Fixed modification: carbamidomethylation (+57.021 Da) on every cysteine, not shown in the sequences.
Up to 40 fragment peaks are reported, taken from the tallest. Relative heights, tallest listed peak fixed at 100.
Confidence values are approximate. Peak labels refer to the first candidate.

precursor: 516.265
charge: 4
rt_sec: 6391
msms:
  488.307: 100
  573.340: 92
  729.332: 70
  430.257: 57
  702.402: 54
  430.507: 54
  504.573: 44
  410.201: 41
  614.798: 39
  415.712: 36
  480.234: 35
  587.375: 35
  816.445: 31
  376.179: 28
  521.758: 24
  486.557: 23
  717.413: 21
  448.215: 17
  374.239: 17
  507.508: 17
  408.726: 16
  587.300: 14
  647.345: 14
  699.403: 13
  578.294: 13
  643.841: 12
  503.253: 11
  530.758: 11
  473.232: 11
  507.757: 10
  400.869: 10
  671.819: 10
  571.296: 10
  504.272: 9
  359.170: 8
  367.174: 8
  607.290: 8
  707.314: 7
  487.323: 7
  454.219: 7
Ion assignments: 488.31 y4, 587.38 y5 +V, 702.40 y6 +D, 816.45 y7 +N, 408.73 y7^2, 647.35 y11^2, 454.22 b11^3, 376.18 b6-H2O^2, 473.23 b8-H2O^2, 521.76 b9-H2O^2, 614.80 b10-H2O^2, 671.82 b11-H2O^2, 729.33 b12-H2O^2, 707.31 int PPPWND
Peptide: ETAHW[+15.9949]KPPPWNDVDILK
Match confidence: unlikely
Other possibilities: ETAH[+15.9949]WKPPPWNDVDILK, unlikely
Positional isomers that this scan does not fully resolve.
Precursor neutral mass: 2061.031 Da

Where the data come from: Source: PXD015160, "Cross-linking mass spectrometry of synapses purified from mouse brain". Sample from Mus musculus. Recorded for this sample: material: hippocampal synaptosomes; treatment: DSSO cross-linking. Proteins were proteolysed with trypsin. Acquisition details: instrument LTQ Orbitrap, fragmentation CID.